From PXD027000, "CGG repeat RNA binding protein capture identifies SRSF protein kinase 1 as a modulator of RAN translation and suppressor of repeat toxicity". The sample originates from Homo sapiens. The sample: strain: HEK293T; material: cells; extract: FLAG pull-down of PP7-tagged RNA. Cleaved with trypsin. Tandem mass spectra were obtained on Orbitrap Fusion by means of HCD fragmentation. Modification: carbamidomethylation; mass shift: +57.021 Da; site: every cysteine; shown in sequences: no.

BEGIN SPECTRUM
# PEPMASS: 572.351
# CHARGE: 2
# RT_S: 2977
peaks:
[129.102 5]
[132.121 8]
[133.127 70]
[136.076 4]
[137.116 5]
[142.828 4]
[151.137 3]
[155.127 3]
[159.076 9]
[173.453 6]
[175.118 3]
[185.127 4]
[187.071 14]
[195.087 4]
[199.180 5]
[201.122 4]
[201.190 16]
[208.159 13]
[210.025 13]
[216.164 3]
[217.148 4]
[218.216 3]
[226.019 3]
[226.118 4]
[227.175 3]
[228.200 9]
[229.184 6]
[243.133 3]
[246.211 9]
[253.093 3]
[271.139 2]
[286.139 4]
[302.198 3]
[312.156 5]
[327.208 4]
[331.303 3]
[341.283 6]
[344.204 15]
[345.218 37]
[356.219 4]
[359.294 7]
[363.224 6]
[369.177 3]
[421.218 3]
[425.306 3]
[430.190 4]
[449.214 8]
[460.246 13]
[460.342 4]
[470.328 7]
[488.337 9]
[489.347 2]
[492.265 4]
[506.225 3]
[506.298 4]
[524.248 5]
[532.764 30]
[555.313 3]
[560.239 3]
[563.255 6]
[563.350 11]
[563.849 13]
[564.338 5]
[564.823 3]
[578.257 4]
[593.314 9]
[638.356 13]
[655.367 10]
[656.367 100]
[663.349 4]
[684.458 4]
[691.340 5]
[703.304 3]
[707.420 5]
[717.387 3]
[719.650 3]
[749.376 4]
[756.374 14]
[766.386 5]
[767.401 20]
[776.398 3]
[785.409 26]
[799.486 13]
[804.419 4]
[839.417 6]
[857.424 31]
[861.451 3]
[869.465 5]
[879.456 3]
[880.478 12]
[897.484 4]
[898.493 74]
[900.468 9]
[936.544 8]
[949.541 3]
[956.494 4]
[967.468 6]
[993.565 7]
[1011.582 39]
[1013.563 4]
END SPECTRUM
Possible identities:
#1 K(+4.03)LLEPVDHGK(+4.03) | near certain, 99%
Modified residues: a SILAC label on K1 and a SILAC label on K10
Elemental formula: C51H78[2H]8N14O15
Calculated monoisotopic mass: 1142.6899 Da
Cleavages seen: 8 of 9
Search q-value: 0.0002
Source protein: Probable ATP-dependent RNA helicase DDX46 (DDX46, Q7L014)
Location: 316-325
Taxon: Homo sapiens
Precursor neutral mass: 1142.687 Da
Order taken from the database: P5-V6
Explained peaks: [(133.127, "y1-H2O"), (151.137, "y1"), (195.087, "int. HG"), (199.180, "int. LL-CO"), (208.159, "y2"), (218.216, "a2"), (227.175, "int. LL"), (228.200, "b2-H2O"), (229.184, "b2-NH3"), (243.133, "int. LE"), (246.211, "b2"), (253.093, "int. DH"), (312.156, "int. PVD"), (327.208, "y3-H2O"), (331.303, "a3"), (341.283, "b3-H2O"), (345.218, "y3"), (356.219, "int. LLE"), (359.294, "b3"), (449.214, "int. PVDH"), (460.246, "y4"), (460.342, "a4"), (470.328, "b4-H2O"), (488.337, "b4"), (563.350, "parent-H2O^2"), (563.849, "parent-H2O^2 isotope"), (638.356, "y6-H2O"), (656.367, "y6"), (684.458, "b6"), (767.401, "y7-H2O"), (785.409, "y7"), (799.486, "b7"), (880.478, "y8-H2O"), (898.493, "y8"), (936.544, "b8"), (993.565, "b9"), (1011.582, "y9")]